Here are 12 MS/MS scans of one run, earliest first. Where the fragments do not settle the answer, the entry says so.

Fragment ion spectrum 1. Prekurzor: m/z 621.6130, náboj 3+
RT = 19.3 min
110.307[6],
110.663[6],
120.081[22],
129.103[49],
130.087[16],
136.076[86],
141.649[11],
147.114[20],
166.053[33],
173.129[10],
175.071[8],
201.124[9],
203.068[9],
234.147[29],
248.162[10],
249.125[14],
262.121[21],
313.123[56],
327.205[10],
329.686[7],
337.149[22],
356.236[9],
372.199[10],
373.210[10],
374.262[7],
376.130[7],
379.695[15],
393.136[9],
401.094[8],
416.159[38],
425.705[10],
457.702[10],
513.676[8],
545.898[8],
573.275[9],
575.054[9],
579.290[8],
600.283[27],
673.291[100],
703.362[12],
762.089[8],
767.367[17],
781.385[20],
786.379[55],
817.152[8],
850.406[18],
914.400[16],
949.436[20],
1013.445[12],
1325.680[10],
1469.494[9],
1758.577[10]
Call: TREGNDLYM[Oxidation]EM[Oxidation]KESK
Confidence: 90%
Close rivals: none
Modified residues: oxidation on M9 and oxidation on M11 | Intensity explained: 52% | Neutral mass: 1861.817 Da | Order not fixed by the main ion series: T1-D6, E10-E13
Explained peaks: 129.103 is y1-18, 130.087 is y1-17, 136.076 is imm Y, 147.114 is y1, 234.147 is y2, 337.149 is b6^2, 425.705 is y7-64^2, 457.702 is y7^2, 600.283 is precursor-64^3, 673.291 is b6, 703.362 is y6-64, 767.367 is y6, 786.379 is b7, 850.406 is y7-64, 914.400 is y7, 949.436 is b8

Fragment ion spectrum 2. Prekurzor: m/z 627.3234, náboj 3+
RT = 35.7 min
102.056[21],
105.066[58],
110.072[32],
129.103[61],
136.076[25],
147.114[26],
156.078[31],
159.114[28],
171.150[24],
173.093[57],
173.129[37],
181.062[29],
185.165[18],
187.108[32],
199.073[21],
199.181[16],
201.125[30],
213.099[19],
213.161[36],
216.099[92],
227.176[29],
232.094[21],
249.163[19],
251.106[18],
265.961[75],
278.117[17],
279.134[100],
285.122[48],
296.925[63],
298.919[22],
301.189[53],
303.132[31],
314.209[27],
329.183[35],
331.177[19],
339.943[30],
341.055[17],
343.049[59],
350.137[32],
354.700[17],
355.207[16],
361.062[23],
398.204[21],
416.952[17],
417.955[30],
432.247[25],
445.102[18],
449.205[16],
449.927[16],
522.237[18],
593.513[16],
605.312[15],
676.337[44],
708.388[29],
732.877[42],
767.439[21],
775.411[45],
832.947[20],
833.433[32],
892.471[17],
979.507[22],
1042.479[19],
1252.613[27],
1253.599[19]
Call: SQSILVSGESGAGKTETTK
Confidence: 90%
Close rivals: none
Modified residues: none | Intensity explained: 28% | Neutral mass: 1878.948 Da | Order not fixed by the main ion series: S1-Q2, S7-E9, G11-T18
Explained peaks: 102.056 is imm E, 129.103 is y1-18, 147.114 is y1, 199.073 is b2-17, 216.099 is b2, 285.122 is b3-18, 303.132 is b3, 314.209 is internal SIL, 329.183 is internal QSI, 398.204 is b4-18, 676.337 is y14^2, 732.877 is y15^2, 832.947 is y17^2, 892.471 is y9, 979.507 is y10, 1252.613 is y13

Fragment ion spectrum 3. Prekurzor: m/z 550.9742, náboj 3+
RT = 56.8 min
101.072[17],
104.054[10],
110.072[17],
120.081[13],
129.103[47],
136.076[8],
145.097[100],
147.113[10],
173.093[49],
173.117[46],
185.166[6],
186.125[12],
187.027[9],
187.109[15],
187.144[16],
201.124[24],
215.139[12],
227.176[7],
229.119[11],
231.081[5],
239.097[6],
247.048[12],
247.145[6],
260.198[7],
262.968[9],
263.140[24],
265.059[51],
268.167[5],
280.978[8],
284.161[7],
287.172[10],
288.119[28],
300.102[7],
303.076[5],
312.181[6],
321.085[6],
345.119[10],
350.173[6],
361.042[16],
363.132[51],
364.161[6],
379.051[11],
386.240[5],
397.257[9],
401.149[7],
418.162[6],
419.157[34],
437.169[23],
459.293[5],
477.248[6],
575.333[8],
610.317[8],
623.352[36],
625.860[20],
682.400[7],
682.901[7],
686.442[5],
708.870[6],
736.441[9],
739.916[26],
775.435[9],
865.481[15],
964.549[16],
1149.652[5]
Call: TADITGKVELPEHIK
Confidence: 99%
Close rivals: none
Modified residues: none | Intensity explained: 46% | Neutral mass: 1649.901 Da | Order not fixed by the main ion series: G6-K7, P11-E12
Explained peaks: 110.072 is imm H, 129.103 is y1-18, 145.097 is a2, 147.113 is y1, 173.093 is b2, 260.198 is y2, 287.172 is internal TGK, 288.119 is b3, 312.181 is y5^2, 364.161 is internal PEH, 386.240 is internal TGKV, 397.257 is y3, 477.248 is internal LPEH, 575.333 is y10^2, 623.352 is y5, 625.860 is y11^2, 682.400 is y12^2, 682.901 is y12^2 isotope, 736.441 is y6, 739.916 is y13^2, 775.435 is y14^2, 865.481 is y7, 964.549 is y8, 1149.652 is y10

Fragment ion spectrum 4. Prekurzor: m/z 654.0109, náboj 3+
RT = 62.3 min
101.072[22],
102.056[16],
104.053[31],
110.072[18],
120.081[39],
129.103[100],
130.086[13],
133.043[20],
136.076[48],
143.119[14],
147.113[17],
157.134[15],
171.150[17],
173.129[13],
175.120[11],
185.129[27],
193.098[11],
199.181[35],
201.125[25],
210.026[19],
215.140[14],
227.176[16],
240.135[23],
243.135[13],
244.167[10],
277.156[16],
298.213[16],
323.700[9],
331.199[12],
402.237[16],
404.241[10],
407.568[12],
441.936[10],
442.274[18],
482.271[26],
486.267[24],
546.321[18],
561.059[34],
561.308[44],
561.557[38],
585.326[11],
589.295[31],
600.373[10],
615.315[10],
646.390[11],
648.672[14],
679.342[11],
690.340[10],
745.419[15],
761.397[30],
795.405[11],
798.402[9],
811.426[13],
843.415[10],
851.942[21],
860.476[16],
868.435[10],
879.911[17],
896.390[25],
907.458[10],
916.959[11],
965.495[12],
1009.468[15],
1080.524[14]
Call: KELVDLC[Carbamidomethyl]NQVDTRLEK
Confidence: 90%
Close rivals: none
Modified residues: carbamidomethylation on C7 | Intensity explained: 27% | Neutral mass: 1959.011 Da | Order not fixed by the main ion series: K1-E2, V4-D5, L6-Q9, V10-D11, T12-E15
Explained peaks: 101.072 is imm Q, 102.056 is imm E, 129.103 is y1-18, 130.086 is y1-17, 133.043 is imm C(cam), 147.113 is y1, 240.135 is b2-18, 323.700 is y5^2, 486.267 is y8-17^2, 585.326 is b5, 646.390 is y5, 679.342 is y11-18^2, 795.405 is y13^2, 851.942 is y14^2, 860.476 is y7, 907.458 is b15^2

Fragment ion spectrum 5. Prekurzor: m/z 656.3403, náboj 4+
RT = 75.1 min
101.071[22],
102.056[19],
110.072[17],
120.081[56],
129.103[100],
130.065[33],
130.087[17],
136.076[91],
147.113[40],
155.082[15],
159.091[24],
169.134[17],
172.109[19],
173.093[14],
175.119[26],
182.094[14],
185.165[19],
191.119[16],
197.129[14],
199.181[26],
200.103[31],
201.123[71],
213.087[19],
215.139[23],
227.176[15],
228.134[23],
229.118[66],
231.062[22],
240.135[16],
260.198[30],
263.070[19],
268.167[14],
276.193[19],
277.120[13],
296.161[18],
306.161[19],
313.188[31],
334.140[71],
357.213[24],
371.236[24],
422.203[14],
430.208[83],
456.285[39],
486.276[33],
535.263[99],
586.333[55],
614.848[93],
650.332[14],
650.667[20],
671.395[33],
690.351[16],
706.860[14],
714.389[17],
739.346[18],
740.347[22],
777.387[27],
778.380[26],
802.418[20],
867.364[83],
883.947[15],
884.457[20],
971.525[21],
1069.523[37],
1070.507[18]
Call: VEKVPDSTYDM[Oxidation]IGGLDQQIKEIK
Confidence: 90%
Close rivals: none
Modified residues: oxidation on M11 | Intensity explained: 40% | Neutral mass: 2621.332 Da | Order not fixed by the main ion series: V1-E2, P5-T8, D10-M11, G14-E21
Explained peaks: 101.071 is imm Q, 102.056 is imm E, 129.103 is y1-18, 130.087 is y1-17, 136.076 is imm Y, 147.113 is y1, 201.123 is a2, 228.134 is internal IGG, 229.118 is b2, 260.198 is y2, 268.167 is b5-18^2, 357.213 is b3, 371.236 is y3-18, 456.285 is b4, 586.333 is y10^2, 614.848 is y11^2, 671.395 is y12^2, 802.418 is y14^2, 883.947 is y15^2

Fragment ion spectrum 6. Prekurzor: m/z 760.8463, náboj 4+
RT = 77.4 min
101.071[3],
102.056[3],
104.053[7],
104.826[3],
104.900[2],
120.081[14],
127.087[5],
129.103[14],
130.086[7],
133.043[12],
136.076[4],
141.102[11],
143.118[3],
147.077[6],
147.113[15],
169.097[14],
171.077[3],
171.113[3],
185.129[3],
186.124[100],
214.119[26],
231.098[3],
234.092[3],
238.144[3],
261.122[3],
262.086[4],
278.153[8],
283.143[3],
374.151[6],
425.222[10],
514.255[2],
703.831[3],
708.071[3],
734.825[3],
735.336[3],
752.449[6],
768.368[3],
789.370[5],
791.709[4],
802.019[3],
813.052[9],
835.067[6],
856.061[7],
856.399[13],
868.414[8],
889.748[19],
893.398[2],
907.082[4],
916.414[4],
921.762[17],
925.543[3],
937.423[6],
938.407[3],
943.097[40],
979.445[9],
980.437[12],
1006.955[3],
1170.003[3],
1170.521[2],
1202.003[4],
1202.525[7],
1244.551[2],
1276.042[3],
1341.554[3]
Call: NVC[Carbamidomethyl]TEAGM[Oxidation]FAIRNERDYVTQEDFMK
Confidence: 90%
Close rivals: none
Modified residues: carbamidomethylation on C3 and oxidation on M8 | Intensity explained: 68% | Neutral mass: 3039.356 Da | Order not fixed by the main ion series: N1-V2, G7-D22
Explained peaks: 101.071 is imm Q, 102.056 is imm E, 104.053 is imm M, 120.081 is imm F, 129.103 is y1-18, 130.086 is y1-17, 133.043 is imm C(cam), 136.076 is imm Y, 147.113 is y1, 185.129 is internal AI, 186.124 is a2, 214.119 is b2, 231.098 is internal TE, 234.092 is internal C[Carbamidomethyl]T-28, 262.086 is internal C[Carbamidomethyl]T, 278.153 is y2, 374.151 is b3, 425.222 is y3, 789.370 is y19^3, 813.052 is y20^3, 856.061 is y21^3, 856.399 is y21^3 isotope, 889.748 is y22^3, 943.097 is y23^3, 979.445 is y8-18, 980.437 is y8-17

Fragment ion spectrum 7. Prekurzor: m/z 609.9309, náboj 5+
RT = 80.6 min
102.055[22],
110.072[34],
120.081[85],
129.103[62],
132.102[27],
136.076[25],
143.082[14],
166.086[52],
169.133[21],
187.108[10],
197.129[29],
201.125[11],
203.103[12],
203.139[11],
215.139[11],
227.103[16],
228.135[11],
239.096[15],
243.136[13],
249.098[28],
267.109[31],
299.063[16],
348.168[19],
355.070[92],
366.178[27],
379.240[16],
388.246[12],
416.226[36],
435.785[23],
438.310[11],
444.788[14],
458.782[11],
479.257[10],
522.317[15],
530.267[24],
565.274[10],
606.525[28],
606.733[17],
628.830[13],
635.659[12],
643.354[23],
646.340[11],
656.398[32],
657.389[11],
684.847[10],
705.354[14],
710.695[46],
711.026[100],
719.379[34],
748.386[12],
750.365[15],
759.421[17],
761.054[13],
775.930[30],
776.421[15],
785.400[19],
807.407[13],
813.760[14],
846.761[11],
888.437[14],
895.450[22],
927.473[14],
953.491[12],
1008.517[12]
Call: EHVIKPVIPEKYLDENTIFHLNPSGR
Confidence: 90%
Close rivals: none
Modified residues: none | Intensity explained: 43% | Neutral mass: 3044.618 Da | Order not fixed by the main ion series: E1-H2, P6-V7, P9-K11, Y12-L13, D14-I18, F19-H20, P23-R26
Explained peaks: 102.055 is a1, 110.072 is imm H, 120.081 is imm F, 136.076 is imm Y, 249.098 is b2-18, 267.109 is b2, 348.168 is b3-18, 366.178 is b3, 416.226 is y4, 438.310 is internal VIKP, 458.782 is b8^2, 479.257 is b4, 530.267 is y5, 606.525 is precursor-17^5, 643.354 is y6, 710.695 is y18^3, 711.026 is y18^3 isotope, 748.386 is y19^3, 750.365 is y13^2, 813.760 is y21^3, 888.437 is y15^2, 927.473 is y8

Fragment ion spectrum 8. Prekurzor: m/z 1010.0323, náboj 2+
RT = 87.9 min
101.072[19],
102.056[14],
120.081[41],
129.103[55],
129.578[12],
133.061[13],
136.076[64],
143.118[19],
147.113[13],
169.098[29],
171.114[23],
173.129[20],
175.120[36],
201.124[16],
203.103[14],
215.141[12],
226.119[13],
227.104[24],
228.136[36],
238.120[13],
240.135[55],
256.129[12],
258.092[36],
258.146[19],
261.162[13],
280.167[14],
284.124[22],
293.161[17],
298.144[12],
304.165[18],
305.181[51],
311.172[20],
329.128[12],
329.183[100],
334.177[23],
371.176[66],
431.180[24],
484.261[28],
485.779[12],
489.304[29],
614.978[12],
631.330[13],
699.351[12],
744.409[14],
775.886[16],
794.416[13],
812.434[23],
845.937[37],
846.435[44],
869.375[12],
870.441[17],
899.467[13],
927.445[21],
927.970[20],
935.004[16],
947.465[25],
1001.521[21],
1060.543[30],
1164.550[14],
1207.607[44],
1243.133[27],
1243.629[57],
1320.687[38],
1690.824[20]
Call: EKAPC[Carbamidomethyl]IIFIDEVDAIGTK
Confidence: 99%
Close rivals: none
Modified residues: carbamidomethylation on C5 | Intensity explained: 51% | Neutral mass: 2018.050 Da | Order not fixed by the main ion series: E1-K2, P4-I6, D10-D13, A14-I15, G16-T17
Explained peaks: 102.056 is a1, 120.081 is imm F, 129.103 is y1-18, 147.113 is y1, 240.135 is b2-18, 258.146 is b2, 305.181 is y3, 311.172 is b3-18, 329.128 is internal APC[Carbamidomethyl], 329.183 is b3, 371.176 is internal PC[Carbamidomethyl]I, 484.261 is internal PC[Carbamidomethyl]II, 489.304 is y5, 631.330 is internal PC[Carbamidomethyl]IIF, 699.351 is b6, 744.409 is internal PC[Carbamidomethyl]IIFI, 794.416 is b7-18, 812.434 is b7, 845.937 is y15^2, 846.435 is y15^2 isotope, 927.970 is b17-18^2, 947.465 is y9, 1001.521 is precursor-17^2, 1060.543 is y10, 1207.607 is y11, 1320.687 is y12

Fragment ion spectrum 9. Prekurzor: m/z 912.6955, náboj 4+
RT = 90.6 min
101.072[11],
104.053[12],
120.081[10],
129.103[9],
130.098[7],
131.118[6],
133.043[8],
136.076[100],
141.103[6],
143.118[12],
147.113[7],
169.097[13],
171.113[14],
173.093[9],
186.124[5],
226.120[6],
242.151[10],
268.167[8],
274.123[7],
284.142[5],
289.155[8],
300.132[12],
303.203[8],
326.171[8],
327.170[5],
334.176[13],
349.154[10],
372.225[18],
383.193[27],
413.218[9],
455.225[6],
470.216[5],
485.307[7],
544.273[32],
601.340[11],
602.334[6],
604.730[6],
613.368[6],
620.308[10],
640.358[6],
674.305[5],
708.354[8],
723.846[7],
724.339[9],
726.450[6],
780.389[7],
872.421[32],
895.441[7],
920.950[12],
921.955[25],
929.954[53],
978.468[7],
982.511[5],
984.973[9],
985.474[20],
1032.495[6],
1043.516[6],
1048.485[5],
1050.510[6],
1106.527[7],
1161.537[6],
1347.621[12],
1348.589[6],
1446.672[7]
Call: GIYPAVDPLDSTSTM[Oxidation]LQPWIVGEEHYETAQGVK
Confidence: 80%
Close rivals: GIYPAVDPLDSTSTMLQPW[Oxidation]IVGEEHYETAQGVK, 10%
Neutral mass: 3646.753 Da
Explained peaks (top candidate): 101.072 is imm Q, 104.053 is imm M, 129.103 is y1-18, 136.076 is imm Y, 143.118 is a2, 147.113 is y1, 171.113 is b2, 268.167 is internal PAV, 303.203 is y3, 326.171 is internal DPL, 334.176 is b3, 383.193 is internal PAVD, 413.218 is b4-18, 601.340 is b6, 674.305 is y12^2, 723.846 is y13^2, 780.389 is y14^2, 895.441 is y8, 921.955 is y16^2, 1032.495 is y9, 1161.537 is y10, 1347.621 is y12, 1446.672 is y13

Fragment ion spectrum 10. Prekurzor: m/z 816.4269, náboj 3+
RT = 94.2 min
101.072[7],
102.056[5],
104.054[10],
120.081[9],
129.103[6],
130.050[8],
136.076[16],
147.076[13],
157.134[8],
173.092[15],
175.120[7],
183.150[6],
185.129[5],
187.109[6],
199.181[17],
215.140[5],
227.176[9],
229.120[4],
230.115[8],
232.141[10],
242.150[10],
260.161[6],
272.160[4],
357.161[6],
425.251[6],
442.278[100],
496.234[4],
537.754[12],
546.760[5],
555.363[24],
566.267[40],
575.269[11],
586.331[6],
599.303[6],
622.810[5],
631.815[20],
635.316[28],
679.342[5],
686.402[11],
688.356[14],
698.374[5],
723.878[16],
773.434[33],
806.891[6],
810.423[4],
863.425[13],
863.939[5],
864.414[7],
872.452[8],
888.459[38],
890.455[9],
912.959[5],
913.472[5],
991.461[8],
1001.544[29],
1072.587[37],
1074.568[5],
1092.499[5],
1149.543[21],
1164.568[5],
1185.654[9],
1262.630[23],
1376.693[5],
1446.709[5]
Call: RSVYEPMQTGLIAIDSMIPIGR
Confidence: 90%
Close rivals: none
Modified residues: none | Intensity explained: 81% | Neutral mass: 2446.259 Da | Order not fixed by the main ion series: R1-E5, P6-M7, P19-I20
Explained peaks: 101.072 is imm Q, 102.056 is imm E, 104.054 is imm M, 136.076 is imm Y, 157.134 is internal IA-28, 175.120 is y1, 185.129 is internal IA, 187.109 is internal SV, 199.181 is internal LI-28, 227.176 is internal LI, 229.120 is internal ID, 230.115 is internal QT, 232.141 is y2, 272.160 is internal TGL, 357.161 is internal PMQ, 425.251 is y4-17, 442.278 is y4, 496.234 is b8^2, 537.754 is b9-18^2, 546.760 is b9^2, 555.363 is y5, 566.267 is b10-18^2, 575.269 is b10^2, 622.810 is b11-18^2, 631.815 is b11^2, 635.316 is b5, 679.342 is b12-18^2, 686.402 is y6, 688.356 is b12^2, 723.878 is b13^2, 773.434 is y7, 810.423 is precursor-18^3, 863.425 is b7, 872.452 is b16-18^2, 888.459 is y8, 991.461 is b8, 1001.544 is y9, 1072.587 is y10, 1092.499 is b9, 1149.543 is b10, 1185.654 is y11, 1262.630 is b11

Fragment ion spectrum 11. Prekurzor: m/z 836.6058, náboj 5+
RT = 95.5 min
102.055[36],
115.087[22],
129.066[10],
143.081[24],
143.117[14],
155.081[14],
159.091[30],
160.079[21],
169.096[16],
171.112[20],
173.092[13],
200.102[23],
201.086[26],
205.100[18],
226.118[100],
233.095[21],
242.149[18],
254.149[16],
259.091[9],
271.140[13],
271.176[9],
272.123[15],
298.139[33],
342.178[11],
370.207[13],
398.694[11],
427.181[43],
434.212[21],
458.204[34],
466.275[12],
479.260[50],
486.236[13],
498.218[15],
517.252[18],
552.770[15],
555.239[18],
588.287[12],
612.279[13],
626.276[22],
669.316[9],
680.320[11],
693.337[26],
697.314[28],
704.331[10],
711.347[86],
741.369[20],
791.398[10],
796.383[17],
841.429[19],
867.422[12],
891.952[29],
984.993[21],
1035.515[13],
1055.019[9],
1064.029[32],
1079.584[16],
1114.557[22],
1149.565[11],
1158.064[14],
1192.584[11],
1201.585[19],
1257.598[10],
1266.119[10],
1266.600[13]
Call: MTPQPGVPAEEAGAAVAAESSTGTWTTVWTDGLTNLDRYK
Confidence: 90%
Close rivals: none
Modified residues: none | Intensity explained: 58% | Neutral mass: 4177.993 Da | Order not fixed by the main ion series: M1-T2, P3-Q4, P5-G6, P8-E19, T27-V28, W29-D31, G32-D37, R38-K40
Explained peaks: 102.055 is imm E, 159.091 is imm W, 200.102 is internal AGA, 205.100 is a2, 233.095 is b2, 242.149 is internal AAV, 254.149 is internal PGV, 271.140 is internal AGAA, 272.123 is internal AAE, 298.139 is internal PAE, 427.181 is internal PAEE, 458.204 is b4, 466.275 is y3, 479.260 is internal PQPGV, 498.218 is internal PAEEA, 555.239 is internal PAEEAG, 612.279 is b6, 693.337 is b7-18, 711.347 is b7, 741.369 is y12^2, 791.398 is y6-17, 841.429 is y14^2, 891.952 is y15^2, 984.993 is y16^2, 1035.515 is y17^2, 1055.019 is y18-18^2, 1064.029 is y18^2, 1079.584 is y9, 1114.557 is y19^2, 1158.064 is y20^2, 1192.584 is y21-18^2, 1201.585 is y21^2, 1257.598 is y22-17^2

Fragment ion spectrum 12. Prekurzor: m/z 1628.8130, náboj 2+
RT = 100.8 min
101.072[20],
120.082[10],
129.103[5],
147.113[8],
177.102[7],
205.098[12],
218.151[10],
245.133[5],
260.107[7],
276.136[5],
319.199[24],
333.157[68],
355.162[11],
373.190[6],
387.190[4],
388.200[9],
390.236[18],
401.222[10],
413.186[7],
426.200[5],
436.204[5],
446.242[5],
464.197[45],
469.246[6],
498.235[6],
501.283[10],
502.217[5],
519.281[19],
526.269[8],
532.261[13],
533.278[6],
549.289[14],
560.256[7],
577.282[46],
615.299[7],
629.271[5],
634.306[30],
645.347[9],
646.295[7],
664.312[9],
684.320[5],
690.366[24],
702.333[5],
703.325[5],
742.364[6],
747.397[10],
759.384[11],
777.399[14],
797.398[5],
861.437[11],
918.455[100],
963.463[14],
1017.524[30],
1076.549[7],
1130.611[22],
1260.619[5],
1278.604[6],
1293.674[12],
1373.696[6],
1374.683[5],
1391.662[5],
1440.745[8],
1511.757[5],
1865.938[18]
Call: GFQMILSGELDSLPEQAFYLVGNIDEATAK
Confidence: 99%
Close rivals: none
Modified residues: none | Intensity explained: 80% | Neutral mass: 3255.611 Da | Order not fixed by the main ion series: G1-F2, G8-E9, D11-S12, P14-A17
Explained peaks: 101.072 is imm Q, 120.082 is imm F, 129.103 is y1-18, 147.113 is y1, 177.102 is a2, 205.098 is b2, 218.151 is y2, 245.133 is internal MI, 260.107 is internal QM, 276.136 is internal FQ, 319.199 is y3, 333.157 is b3, 355.162 is internal PEQ, 373.190 is internal QMI, 387.190 is internal LSGE, 390.236 is y4, 426.200 is internal PEQA, 436.204 is a4, 464.197 is b4, 519.281 is y5, 549.289 is a5, 560.256 is b5-17, 577.282 is b5, 634.306 is y6, 690.366 is b6, 747.397 is y7, 759.384 is b7-18, 777.399 is b7, 861.437 is y8, 918.455 is y9, 963.463 is b9, 1017.524 is y10, 1076.549 is b10, 1130.611 is y11, 1278.604 is b12, 1293.674 is y12, 1440.745 is y13, 1865.938 is y17

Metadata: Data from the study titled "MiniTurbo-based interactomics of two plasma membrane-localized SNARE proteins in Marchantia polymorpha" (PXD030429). Sample organism: Marchantia polymorpha. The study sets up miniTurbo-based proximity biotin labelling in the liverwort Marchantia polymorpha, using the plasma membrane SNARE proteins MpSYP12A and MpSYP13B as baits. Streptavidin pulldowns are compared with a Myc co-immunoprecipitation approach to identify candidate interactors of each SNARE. Streptavidin or Myc-Trap pulldown, on-bead trypsin digestion, stage-tip desalting; nanoLC C18 (EASY-nLC) coupled to Q Exactive (Plus), DDA Top10/Top15 HCD. Digestion was done with trypsin. Instrument used: Q Exactive. Fragmentation used: HCD.